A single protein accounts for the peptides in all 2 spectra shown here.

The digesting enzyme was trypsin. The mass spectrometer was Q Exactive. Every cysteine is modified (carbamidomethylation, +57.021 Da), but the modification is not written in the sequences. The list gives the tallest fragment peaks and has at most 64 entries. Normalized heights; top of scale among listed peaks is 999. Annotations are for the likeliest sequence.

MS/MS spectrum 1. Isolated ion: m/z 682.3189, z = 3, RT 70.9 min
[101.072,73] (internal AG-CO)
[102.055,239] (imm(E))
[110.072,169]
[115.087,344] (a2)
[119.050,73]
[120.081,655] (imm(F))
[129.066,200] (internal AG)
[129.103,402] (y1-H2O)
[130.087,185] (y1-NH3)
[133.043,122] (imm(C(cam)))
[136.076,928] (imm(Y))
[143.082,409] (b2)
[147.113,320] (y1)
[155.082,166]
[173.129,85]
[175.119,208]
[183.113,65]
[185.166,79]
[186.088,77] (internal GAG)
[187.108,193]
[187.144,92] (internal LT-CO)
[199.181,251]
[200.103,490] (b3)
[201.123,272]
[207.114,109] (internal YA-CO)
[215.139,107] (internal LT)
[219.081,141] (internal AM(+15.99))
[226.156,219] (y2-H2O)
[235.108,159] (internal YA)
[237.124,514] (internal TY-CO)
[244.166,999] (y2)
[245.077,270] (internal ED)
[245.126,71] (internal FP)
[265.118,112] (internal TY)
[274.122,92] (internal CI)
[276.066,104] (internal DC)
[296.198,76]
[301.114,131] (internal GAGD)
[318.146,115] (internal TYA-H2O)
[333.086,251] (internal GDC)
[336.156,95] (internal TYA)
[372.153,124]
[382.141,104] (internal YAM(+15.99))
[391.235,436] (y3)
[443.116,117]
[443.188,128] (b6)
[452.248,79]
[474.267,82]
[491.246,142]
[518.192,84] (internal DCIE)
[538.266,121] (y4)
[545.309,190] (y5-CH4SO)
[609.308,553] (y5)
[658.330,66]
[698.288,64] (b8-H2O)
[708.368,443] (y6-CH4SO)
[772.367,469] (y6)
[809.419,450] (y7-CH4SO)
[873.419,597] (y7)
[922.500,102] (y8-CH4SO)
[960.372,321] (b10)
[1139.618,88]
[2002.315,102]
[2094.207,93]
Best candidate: AAGAGDCIEDVLTYAM(+15.99)FPK, 99%

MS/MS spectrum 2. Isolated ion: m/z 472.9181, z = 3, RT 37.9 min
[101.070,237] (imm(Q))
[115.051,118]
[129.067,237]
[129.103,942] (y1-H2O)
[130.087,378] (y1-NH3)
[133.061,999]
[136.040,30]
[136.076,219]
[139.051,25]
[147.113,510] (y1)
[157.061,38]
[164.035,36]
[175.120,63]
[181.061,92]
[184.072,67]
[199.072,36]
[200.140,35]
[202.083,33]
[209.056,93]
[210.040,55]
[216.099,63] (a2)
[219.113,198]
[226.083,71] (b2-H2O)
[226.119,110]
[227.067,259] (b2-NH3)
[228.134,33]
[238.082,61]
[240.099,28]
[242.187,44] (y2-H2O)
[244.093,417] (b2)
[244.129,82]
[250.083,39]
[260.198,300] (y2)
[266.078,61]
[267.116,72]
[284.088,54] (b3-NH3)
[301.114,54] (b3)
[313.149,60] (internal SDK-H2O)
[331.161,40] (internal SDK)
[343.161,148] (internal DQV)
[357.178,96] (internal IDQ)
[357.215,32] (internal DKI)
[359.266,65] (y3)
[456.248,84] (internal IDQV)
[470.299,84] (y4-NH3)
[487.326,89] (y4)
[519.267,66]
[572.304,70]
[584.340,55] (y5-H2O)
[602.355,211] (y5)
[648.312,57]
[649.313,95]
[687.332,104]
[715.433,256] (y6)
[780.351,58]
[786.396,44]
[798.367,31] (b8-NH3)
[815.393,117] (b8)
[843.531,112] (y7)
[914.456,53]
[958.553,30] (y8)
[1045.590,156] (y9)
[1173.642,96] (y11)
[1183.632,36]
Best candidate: DQGASDKIDQVLK, 98%

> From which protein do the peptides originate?
Oxaloacetate decarboxylase alpha chain (oadA, A0A0B7GW12, Treponema phagedenis).

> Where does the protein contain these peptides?
DQGASDKIDQVLK (310-322), AAGAGDCIEDVLTYAMFPK (418-436).

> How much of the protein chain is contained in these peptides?
In residues: 32 of 599, or 5%.